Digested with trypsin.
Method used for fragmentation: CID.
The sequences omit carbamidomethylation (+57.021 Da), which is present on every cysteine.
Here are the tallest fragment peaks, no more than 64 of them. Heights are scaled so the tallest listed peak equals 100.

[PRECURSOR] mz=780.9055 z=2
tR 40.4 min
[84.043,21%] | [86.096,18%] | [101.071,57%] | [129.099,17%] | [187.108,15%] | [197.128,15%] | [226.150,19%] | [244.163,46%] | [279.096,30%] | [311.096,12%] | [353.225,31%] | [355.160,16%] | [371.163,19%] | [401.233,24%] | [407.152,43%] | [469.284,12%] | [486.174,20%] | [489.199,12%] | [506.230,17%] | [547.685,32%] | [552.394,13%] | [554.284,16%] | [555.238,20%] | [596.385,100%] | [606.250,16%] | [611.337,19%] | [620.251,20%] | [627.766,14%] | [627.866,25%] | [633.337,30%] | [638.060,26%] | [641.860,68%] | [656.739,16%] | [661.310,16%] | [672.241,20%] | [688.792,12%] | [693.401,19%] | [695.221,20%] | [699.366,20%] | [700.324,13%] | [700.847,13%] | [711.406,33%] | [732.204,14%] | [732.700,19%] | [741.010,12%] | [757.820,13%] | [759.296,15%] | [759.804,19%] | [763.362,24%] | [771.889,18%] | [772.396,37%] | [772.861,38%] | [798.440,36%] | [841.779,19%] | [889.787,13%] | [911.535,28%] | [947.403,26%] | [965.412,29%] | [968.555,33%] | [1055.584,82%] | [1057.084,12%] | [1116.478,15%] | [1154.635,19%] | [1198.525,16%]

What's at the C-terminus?
Lysine, K.

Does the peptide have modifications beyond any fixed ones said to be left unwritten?
No, nothing to report.

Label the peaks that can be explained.
y2 +PK: 244.163
y5 +PVR: 596.385
y6 +D: 711.406
y7 +S: 798.440
y8 +I: 911.535
y9 +G: 968.555
y10 +S: 1055.584
y11 +V: 1154.635
y12++ +Q: 641.860
y13++ +D: 699.366
b2 +YD: 279.096
b3 +Q: 407.152
b4 +V: 506.230
b7 +SGI: 763.362
b9 +SD: 965.412
y6-H2O: 693.401
y12-NH3++: 633.337
b4-NH3: 489.199
b9-H2O: 947.403
prec-H2O++: 771.889
prec-NH3++: 772.396
VS internal: 187.108
PV internal: 197.128
PVR internal: 353.225
imm Q-NH3: 84.043
imm L/I: 86.096
imm Q: 101.071

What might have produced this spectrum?
* YDQVSGISDPVRPK, 99%

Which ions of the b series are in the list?
b2, b3, b4, b7 and b9.

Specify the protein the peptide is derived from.
Signal peptidase (sec11, I3R0I7), residues 186 to 199.